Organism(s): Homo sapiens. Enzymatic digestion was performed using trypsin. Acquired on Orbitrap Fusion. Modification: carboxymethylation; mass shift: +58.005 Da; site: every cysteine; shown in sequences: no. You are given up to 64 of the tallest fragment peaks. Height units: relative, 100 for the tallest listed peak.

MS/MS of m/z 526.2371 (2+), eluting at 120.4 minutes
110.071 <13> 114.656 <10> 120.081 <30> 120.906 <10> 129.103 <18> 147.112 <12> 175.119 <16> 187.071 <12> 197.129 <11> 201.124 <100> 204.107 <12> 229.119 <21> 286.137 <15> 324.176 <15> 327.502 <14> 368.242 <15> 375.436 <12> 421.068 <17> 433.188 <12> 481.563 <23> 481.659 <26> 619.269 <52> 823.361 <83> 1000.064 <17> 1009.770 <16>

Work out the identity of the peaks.
175.119: y1+, 433.188: y3+, 619.269: y4+, 823.361: y6+, 229.119: b2+, 201.124: a2+, 120.081: Imm-F

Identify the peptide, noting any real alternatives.
  DIGFWCPR, probability 99%

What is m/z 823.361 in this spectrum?
At m/z 823.361: y6+, corresponding to the last 6 residues (GFWCPR), charge 1+.

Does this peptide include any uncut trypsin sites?
Zero missed sites.

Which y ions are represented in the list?
y1, y3, y4 and y6.